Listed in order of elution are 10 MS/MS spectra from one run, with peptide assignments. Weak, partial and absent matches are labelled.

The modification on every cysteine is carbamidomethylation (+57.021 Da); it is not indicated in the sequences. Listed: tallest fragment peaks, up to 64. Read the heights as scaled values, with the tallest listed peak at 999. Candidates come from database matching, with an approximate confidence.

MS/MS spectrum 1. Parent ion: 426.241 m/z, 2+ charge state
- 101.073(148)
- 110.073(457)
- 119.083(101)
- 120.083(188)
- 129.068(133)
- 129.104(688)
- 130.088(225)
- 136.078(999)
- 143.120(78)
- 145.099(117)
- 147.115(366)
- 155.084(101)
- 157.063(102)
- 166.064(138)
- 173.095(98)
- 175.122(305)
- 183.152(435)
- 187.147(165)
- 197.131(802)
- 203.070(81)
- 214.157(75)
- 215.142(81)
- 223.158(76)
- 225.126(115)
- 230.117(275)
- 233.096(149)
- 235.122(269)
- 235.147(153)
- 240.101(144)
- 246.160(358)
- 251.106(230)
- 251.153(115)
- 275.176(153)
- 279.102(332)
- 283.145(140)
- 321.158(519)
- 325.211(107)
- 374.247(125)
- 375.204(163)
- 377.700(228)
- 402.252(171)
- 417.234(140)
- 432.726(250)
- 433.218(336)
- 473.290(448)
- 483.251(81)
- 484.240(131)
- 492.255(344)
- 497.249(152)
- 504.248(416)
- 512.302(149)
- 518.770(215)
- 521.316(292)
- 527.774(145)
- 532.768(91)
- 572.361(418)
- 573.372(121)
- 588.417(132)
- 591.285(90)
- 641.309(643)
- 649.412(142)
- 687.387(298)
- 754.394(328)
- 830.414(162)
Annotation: immonium F 120.083, y1-H2O 129.104, y1-NH3 130.088, y1 147.115, b2 203.070, y3 275.176, y6++ 325.211, y4 374.247, parent-H2O++ 417.234, y5 521.316, y6 649.412
Proposed peptides:
- SDKFVGAK 0.80
Neutral mass: 850.467 Da

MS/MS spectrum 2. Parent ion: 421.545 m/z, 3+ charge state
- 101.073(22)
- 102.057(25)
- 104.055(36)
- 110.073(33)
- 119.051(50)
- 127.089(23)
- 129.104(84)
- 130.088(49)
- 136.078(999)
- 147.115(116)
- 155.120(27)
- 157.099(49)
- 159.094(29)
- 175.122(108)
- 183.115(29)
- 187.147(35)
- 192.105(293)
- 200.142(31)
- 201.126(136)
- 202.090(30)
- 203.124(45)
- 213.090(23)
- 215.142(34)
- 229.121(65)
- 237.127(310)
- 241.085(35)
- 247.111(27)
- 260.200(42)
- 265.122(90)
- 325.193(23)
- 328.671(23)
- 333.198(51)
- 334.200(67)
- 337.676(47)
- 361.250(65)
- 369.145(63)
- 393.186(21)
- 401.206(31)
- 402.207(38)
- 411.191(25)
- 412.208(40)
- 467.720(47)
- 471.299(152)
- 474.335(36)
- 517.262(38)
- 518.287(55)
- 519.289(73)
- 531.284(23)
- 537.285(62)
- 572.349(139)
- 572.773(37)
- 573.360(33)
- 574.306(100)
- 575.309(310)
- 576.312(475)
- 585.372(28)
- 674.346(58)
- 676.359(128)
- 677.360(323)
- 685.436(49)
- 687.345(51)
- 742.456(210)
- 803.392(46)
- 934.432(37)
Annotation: immonium E 102.057, immonium M 104.055, immonium H 110.073, y1 175.122, a2 201.126, b2 229.121, y5-H2O++ 328.671, y5++ 337.676, y7++ 467.720, y4 537.285, y9-H2O++ 572.773, y5 674.346, y6 803.392, y7 934.432
Proposed peptides:
- VEVMEHTNFR via the M+1 peak 0.90
Modified residues: none
Neutral mass: 1261.613 Da (M+1 peak)

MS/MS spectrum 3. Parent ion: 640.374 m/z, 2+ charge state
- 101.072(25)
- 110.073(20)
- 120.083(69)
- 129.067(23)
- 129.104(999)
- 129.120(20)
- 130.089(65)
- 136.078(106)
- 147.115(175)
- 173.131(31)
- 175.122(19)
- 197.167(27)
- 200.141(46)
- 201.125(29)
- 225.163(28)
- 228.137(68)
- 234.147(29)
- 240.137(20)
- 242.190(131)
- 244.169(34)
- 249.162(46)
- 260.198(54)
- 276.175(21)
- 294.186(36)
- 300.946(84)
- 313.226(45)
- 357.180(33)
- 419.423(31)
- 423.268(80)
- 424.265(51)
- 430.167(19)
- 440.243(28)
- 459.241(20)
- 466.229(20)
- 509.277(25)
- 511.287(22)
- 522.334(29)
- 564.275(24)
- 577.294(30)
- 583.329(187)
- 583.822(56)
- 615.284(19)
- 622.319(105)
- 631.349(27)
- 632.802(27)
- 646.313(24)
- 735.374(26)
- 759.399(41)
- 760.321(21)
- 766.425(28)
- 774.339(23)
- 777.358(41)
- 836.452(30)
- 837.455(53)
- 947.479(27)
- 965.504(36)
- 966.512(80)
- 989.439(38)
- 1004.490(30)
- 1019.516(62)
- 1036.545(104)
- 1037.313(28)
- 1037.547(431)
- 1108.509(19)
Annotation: y1-H2O 129.104, y1-NH3 130.089, immonium Y 136.078, y1 147.115, b2-NH3 225.163, b2 242.190, y2 260.198, b3 313.226, y3 423.268, b4-H2O 424.265, y4 522.334, y7 836.452, b8-H2O 837.455, y8-H2O 947.479, y8 965.504, y8 isotope 966.512, y9-NH3 1019.516, y9 1036.545, y9 isotope 1037.547
Proposed peptides:
- LKAEANEVYLK via the M+2 peak 0.99
Modified residues: none
Neutral mass: 1278.733 Da (M+2 peak)

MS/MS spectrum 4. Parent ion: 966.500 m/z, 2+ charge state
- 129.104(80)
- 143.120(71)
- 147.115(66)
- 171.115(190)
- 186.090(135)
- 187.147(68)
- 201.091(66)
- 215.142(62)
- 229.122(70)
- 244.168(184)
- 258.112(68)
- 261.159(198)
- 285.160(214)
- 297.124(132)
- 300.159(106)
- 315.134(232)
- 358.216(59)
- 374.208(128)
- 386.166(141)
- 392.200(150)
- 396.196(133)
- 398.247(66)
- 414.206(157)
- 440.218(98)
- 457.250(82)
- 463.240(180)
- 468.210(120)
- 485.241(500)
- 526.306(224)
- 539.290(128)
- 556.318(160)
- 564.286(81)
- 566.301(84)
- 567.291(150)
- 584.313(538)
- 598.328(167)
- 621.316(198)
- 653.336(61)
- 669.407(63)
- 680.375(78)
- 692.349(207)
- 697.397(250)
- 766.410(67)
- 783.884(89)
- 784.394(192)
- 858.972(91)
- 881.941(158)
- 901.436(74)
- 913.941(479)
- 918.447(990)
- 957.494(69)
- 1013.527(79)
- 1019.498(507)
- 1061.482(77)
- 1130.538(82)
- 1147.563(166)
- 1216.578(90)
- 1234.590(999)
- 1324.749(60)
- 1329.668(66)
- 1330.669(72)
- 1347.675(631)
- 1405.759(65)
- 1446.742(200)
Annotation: y1-H2O 129.104, a2 143.120, y1 147.115, b2 171.115, int GQ 186.090, int AE 201.091, int AEG 258.112, y2 261.159, int GQV 285.160, int EGQ-H2O 297.124, b3 300.159, int EGQ 315.134, y3 392.200, int GQVI 398.247, int EGQV 414.206, a5 457.250, y4 463.240, b5-NH3 468.210, b5 485.241, a6 556.318, y5 564.286, b6-H2O 566.301, b6-NH3 567.291, b6 584.313, y6 621.316, b7-NH3 680.375, y7 692.349, b7 697.397, y9 918.447, y10 1019.498, y11-NH3 1130.538, y11 1147.563, y12-H2O 1216.578, y12 1234.590, y13-H2O 1329.668, y13-H2O isotope 1330.669, y13 1347.675, y14 1446.742
Proposed peptides:
- VAEGQVISQTPEAGTAMNK via the M+1 peak 0.99
Modified residues: none
Neutral mass: 1930.985 Da (M+1 peak)

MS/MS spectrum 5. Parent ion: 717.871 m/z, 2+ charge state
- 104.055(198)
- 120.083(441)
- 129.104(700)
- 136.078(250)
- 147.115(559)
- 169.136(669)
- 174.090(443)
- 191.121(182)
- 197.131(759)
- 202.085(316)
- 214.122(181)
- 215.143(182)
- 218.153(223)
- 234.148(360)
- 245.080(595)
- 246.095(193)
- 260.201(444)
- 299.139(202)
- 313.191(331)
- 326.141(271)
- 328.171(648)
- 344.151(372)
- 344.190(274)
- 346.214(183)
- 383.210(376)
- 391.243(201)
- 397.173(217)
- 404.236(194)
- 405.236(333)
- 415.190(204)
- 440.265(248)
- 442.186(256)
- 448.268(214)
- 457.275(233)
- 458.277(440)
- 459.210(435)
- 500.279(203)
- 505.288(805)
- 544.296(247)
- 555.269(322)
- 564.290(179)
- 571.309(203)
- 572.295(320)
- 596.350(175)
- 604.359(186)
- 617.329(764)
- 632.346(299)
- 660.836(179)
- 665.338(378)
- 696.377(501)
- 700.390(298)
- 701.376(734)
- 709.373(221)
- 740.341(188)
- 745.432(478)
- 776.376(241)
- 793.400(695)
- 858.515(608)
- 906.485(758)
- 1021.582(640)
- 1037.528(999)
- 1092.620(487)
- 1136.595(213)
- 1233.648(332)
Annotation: immonium M 104.055, y1-H2O 129.104, y1 147.115, a2 174.090, b2 202.085, y2 218.153, b3 299.139, y4 346.214, y6 564.290, y12++ 617.329, y7 665.338, y8-NH3 776.376, y8 793.400, y9 906.485, y10 1037.528, y11 1136.595, y12 1233.648
Proposed peptides:
- NSPVMIQTSMGAAK 0.99
Modified residues: none
Neutral mass: 1433.727 Da
Cleavage: one end was not made by the enzyme

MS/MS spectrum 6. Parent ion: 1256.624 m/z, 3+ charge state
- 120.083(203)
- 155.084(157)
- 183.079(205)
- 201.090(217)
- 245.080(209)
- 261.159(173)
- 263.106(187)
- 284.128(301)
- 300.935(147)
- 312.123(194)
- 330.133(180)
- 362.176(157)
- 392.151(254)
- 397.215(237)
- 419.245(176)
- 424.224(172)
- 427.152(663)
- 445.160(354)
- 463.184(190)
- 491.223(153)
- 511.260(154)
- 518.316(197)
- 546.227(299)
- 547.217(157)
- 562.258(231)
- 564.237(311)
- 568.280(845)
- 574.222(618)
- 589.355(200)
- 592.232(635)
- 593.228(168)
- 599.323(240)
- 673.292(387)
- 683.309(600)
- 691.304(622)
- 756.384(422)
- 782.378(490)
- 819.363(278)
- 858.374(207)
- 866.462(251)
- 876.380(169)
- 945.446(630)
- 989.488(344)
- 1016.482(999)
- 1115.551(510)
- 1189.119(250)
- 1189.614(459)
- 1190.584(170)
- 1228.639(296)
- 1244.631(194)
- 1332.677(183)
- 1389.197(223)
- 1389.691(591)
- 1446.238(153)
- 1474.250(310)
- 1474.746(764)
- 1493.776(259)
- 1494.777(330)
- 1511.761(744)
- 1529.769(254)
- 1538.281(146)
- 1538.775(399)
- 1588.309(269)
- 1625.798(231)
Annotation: immonium F 120.083, int PG 155.084, b2-H2O 183.079, b2 201.090, int ED 245.080, y2 261.159, int DF 263.106, int PGE 284.128, b3-H2O 312.123, b3 330.133, int DFV 362.176, int EDF 392.151, int PGEL 397.215, int PAHI 419.245, y3 424.224, b4-H2O 427.152, b4 445.160, int EDFV 491.223, y4 511.260, int PAHIV 518.316, a5 564.237, y5 568.280, b5-H2O 574.222, int PAHIVA 589.355, b5 592.232, b6-H2O 673.292, y6 683.309, b6 691.304, y14++ 756.384, y7 782.378, b7 819.363, b8-H2O 858.374, b8 876.380, y8 945.446, y9 1016.482, y10 1115.551, y22++ 1189.614, y11 1228.639, y23-H2O++ 1244.631, y25++ 1332.677, y26++ 1389.691, y27++ 1446.238, y28++ 1474.746, y14 1511.761, y29-H2O++ 1529.769, y29++ 1538.775, y30++ 1588.309
Proposed peptides:
- EAEDFVQGINSAQPAHIVAYN(+0.98)PGELVAYVDGSYNK via the M+1 peak 0.60
- EAEDFVQGIN(+0.98)SAQPAHIVAYNPGELVAYVDGSYNK via the M+1 peak 0.15
- EAEDFVQGINSAQ(+0.98)PAHIVAYNPGELVAYVDGSYNK via the M+1 peak 0.15
Neutral mass: 3766.850 Da (M+1 peak)

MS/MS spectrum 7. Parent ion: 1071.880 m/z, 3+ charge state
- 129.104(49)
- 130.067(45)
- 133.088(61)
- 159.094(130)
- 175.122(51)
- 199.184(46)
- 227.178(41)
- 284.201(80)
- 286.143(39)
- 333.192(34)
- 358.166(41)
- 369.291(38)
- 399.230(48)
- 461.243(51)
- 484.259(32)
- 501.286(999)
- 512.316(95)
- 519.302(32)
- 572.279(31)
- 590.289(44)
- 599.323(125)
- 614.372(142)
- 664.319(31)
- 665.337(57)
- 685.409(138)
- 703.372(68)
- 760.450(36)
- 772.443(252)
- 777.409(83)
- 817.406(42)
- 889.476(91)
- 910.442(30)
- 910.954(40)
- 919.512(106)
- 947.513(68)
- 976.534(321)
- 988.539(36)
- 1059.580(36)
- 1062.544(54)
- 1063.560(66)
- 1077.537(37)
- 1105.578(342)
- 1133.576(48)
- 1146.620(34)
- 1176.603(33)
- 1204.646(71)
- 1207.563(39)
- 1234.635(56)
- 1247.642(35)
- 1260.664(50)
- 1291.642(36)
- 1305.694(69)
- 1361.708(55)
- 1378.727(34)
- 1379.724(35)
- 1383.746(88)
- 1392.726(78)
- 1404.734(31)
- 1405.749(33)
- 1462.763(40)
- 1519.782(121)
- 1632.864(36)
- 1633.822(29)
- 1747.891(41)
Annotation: immonium W 159.094, y1 175.122, int LGL 284.201, int GLD 286.143, y3 333.192, int LGLD 399.230, y5-NH3 484.259, y5 501.286, y6 614.372, b5 664.319, y7 685.409, y8 772.443, b6 777.409, b15++ 817.406, b16++ 910.442, y9 919.512, b8 947.513, y10 976.534, b9 1062.544, y11 1105.578, b10 1133.576, y12 1204.646, b11 1234.635, b12 1291.642, y13 1305.694, y14 1392.726, b13 1404.734, b13 isotope 1405.749, b15 1633.822
Proposed peptides:
- KMFEQLGLDATGLNDWSTVEGFSAIPAGTR via the M+2 peak 0.98
Modified residues: none
Neutral mass: 3212.618 Da (M+2 peak)

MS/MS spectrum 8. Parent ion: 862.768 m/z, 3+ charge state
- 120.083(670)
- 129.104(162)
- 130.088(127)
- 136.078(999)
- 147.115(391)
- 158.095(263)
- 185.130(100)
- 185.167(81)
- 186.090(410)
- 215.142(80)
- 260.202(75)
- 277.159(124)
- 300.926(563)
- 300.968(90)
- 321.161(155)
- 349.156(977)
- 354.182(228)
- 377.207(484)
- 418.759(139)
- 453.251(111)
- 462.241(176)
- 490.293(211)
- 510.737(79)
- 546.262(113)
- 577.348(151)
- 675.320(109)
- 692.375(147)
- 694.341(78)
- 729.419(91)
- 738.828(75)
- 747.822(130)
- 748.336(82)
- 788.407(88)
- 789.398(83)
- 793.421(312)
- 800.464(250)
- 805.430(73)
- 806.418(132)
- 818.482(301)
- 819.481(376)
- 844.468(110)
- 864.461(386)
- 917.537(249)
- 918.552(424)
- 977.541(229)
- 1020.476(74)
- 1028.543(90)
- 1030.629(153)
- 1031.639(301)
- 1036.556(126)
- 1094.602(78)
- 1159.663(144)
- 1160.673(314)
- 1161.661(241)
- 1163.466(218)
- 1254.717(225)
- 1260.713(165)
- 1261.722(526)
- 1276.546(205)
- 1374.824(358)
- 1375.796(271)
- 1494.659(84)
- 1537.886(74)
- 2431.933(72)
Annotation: immonium F 120.083, y1-H2O 129.104, y1-NH3 130.088, y1 147.115, y2 260.202, y5 577.348, y6 692.375, y7-CH4SO 729.419, b13-H2O++ 738.828, b13++ 747.822, y7 793.421, y8-CH4SO 800.464, y8 864.461, y9 977.541, y11 1161.661, b10 1163.466, b11 1276.546, b13 1494.659
Proposed peptides:
- DKVDQMTDDDIFALLATDGM(+15.99)LIK via the M+2 peak 0.99
Modified residues: oxidation on M20
Neutral mass: 2585.282 Da (M+2 peak)

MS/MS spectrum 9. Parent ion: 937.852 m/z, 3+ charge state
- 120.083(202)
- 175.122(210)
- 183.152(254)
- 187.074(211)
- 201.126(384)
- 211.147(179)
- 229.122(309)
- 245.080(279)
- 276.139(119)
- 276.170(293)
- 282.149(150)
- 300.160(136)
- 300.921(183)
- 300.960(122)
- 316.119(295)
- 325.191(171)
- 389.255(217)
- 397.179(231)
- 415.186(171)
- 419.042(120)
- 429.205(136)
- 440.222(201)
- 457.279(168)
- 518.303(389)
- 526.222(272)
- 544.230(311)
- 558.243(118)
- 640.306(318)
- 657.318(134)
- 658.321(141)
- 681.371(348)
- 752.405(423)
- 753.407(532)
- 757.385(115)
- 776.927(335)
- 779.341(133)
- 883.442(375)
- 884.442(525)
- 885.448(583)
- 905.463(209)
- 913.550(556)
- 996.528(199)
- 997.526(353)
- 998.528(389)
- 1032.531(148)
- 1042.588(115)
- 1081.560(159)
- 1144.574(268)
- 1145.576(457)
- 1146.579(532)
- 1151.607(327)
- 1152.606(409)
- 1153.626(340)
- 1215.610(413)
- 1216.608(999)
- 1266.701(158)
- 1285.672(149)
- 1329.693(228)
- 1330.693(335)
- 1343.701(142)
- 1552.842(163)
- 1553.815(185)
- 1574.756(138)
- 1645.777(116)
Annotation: immonium F 120.083, b4-H2O 325.191, y8++ 457.279, b8 757.385, y14++ 776.927, y8 913.550, y9 1042.588, y14 1552.842
Proposed peptides:
- LASAEVEGIGFAIPINDAEPIINSLEK via the M+1 peak 0.60
Neutral mass: 2810.534 Da (M+1 peak)

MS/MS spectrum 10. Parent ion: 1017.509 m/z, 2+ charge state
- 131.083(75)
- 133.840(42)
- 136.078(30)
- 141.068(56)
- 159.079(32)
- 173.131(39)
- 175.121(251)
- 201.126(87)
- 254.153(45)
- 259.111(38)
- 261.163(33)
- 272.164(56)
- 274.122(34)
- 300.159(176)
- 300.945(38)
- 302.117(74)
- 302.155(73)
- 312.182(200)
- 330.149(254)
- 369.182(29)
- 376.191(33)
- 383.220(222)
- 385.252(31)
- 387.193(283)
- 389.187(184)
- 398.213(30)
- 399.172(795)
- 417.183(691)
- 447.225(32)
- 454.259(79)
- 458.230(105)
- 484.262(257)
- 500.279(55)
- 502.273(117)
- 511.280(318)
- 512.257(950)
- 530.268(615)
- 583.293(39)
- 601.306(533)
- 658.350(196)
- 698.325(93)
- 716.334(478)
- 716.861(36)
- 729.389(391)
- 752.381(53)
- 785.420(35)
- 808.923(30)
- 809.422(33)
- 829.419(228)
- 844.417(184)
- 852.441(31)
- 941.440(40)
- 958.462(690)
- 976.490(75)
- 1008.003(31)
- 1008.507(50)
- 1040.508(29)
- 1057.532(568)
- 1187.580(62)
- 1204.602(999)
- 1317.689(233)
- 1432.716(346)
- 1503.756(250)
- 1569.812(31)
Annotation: -
Proposed peptides: not identified
Neutral mass: 2033.003 Da

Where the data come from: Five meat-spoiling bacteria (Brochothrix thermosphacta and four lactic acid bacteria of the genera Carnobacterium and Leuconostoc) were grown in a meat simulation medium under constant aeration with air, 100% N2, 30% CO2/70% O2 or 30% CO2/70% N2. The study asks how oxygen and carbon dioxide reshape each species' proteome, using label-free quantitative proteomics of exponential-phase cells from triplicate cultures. Sample conditions: material: bacterial cells; medium: meat simulation medium; time: exponential growth phase. Proteolysis: trypsin. Acquisition details: instrument Q Exactive HF-X, fragmentation HCD.